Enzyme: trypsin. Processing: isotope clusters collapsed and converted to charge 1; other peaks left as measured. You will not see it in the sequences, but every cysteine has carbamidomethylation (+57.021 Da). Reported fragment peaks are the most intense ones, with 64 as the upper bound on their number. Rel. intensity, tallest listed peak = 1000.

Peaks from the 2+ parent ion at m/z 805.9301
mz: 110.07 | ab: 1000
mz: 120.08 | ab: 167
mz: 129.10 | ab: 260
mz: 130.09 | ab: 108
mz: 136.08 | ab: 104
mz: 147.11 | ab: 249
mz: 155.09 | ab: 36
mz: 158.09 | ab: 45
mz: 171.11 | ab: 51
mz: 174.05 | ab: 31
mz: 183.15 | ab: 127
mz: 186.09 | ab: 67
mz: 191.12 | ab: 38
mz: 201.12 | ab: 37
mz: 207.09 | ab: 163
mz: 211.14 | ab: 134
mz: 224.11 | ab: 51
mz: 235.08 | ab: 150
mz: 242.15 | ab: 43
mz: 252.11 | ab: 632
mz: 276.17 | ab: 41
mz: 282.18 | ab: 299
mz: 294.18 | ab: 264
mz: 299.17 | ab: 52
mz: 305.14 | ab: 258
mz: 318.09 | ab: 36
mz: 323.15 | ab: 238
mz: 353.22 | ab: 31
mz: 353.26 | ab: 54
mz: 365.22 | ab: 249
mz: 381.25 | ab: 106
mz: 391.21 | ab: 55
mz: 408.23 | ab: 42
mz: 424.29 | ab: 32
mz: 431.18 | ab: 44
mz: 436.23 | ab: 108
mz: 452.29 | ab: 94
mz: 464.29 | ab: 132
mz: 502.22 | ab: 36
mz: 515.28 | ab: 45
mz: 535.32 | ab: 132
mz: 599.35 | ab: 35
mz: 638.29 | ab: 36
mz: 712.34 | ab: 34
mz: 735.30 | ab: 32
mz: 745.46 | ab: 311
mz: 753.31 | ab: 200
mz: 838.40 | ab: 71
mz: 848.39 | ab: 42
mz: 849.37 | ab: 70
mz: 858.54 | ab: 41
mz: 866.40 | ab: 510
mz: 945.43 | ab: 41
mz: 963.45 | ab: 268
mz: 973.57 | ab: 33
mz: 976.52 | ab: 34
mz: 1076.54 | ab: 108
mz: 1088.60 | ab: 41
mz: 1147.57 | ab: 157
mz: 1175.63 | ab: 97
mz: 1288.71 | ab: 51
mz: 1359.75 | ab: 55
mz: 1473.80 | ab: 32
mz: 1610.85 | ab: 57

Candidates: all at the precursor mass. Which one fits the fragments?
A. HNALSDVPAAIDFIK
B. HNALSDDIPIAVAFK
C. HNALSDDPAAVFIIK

HNALSDDIPIAVAFK, choice B.

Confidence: near certain, 99%
Peak labels: 147.11 [y1] | 294.18 [y2] | 365.22 [y3] | 464.29 [y4] | 535.32 [y5] | 745.46 [y7] | 858.54 [y8] | 973.57 [y9] | 1088.60 [y10] | 1175.63 [y11] | 1288.71 [y12] | 1359.75 [y13] | 1473.80 [y14] | 252.11 [b2] | 323.15 [b3] | 436.23 [b4] | 638.29 [b6] | 753.31 [b7] | 866.40 [b8] | 963.45 [b9] | 1076.54 [b10] | 1147.57 [b11] | 129.10 [y1-18] | 130.09 [y1-17] | 276.17 [y2-18] | 235.08 [b2-17] | 305.14 [b3-18] | 735.30 [b7-18] | 848.39 [b8-18] | 849.37 [b8-17] | 224.11 [a2] | 408.23 [a4] | 838.40 [a8] | 1610.85 [precursor] | 158.09 [int(NA-28)] | 171.11 [int(AV)] | 183.15 [int(IP-28)] | 186.09 [int(NA)] | 201.12 [int(LS)] | 211.14 [int(IP)] | 242.15 [int(AVA)] | 282.18 [int(PIA)] | 299.17 [int(NAL)] | 318.09 [int(SDD)] | 381.25 [int(PIAV)] | 431.18 [int(LSDD)] | 452.29 [int(PIAVA)] | 599.35 [int(PIAVAF)] | 110.07 [immonium H] | 120.08 [immonium F]